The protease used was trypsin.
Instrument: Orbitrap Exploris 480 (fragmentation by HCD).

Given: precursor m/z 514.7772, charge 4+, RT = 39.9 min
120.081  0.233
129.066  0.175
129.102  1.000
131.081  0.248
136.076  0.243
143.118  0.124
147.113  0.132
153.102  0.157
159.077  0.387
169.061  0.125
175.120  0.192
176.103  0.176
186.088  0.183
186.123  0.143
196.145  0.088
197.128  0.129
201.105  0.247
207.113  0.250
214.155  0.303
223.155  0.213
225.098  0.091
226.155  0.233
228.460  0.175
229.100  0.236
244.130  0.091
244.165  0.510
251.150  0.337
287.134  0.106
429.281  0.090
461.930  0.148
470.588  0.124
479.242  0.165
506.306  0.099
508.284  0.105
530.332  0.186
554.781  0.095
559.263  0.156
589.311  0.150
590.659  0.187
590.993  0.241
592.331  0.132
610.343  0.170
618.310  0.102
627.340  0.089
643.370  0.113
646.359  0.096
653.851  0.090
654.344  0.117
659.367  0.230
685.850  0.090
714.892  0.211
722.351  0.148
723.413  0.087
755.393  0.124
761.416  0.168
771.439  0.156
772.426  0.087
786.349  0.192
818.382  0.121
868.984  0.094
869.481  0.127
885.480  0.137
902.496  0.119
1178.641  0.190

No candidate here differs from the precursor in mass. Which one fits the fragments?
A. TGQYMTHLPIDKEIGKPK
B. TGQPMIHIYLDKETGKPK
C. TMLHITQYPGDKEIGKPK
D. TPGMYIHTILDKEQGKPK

The answer is TGQPMIHIYLDKETGKPK, option B. How many b and y ions does each candidate match? 7 for A, 15 for B, 3 for C and 4 for D.

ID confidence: almost certain
Identified fragments: y1-H2O 129.102, y2 244.165, b2 159.077, a2 131.081, imm. Y 136.076, y15^3+ 13C 590.993, y2-H2O 226.155, y6 659.367, y12^2+ 714.892, y10 1178.641, y15^3+ 590.659, y5 530.332, int(PMIH) 479.242, y13^2+ 771.439, y15^2+ 885.480, y1 147.113, int(PMIHI) 592.331, int(PMIHIY) 755.393, y8 902.496, b3 287.134, y9^2+ 508.284, y11^2+ 646.359, y4 429.281